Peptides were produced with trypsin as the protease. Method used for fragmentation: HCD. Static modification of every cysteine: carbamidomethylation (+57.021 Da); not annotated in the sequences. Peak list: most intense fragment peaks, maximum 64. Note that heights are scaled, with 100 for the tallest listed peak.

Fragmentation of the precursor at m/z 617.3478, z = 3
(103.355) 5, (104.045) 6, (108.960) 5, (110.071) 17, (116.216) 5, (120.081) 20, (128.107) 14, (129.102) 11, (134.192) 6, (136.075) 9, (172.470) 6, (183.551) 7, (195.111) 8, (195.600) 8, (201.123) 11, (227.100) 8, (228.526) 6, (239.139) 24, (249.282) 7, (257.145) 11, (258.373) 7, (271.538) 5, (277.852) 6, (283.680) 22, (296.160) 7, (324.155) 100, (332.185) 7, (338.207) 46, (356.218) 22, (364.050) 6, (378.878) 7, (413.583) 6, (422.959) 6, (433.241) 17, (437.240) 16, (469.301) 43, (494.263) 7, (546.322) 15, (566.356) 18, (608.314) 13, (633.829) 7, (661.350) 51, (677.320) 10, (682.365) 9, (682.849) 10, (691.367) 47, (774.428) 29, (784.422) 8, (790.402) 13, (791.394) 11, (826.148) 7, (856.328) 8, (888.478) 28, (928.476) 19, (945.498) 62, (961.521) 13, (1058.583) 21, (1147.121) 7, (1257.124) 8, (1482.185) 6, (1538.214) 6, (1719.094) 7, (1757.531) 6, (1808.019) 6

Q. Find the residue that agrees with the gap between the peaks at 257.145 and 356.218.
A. gap=99.073; residue=valine (V); residue mass=99.068

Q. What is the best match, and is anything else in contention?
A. [+42.0106]-LTVLPPELGNLDLTGQK
Estimated confidence: confident
Other possibilities: n/a

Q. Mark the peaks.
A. 324.155 int. PPE | 945.498 y9 | 661.350 y6 | 691.367 y13++ | 338.207 b3-H2O | 469.301 b4 | 774.428 y7 | 888.478 y8 | 239.139 b2-H2O | 356.218 b3 | 1058.583 y10 | 928.476 y9-NH3 | 566.356 b5 | 433.241 y4 | 437.240 int. LPPE | 546.322 y5 | 128.107 a1 | 201.123 int. TV | 257.145 b2 | 129.102 y1-H2O | 682.849 y13-NH3++ | 682.365 y13-H2O++ | 227.100 int. PE | 195.111 int. PP | 494.263 int. PPELG | 633.829 y12-H2O++

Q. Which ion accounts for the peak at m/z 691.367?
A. Identity of m/z 691.367: y13++ - the last 13 residues (PPELGNLDLTGQK), charge 2+.

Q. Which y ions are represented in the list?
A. y4, y5, y6, y7, y8, y9, y10 and y13.

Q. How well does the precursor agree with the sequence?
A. Calculation gives m/z 617.3472, hence an error of +1.0 ppm.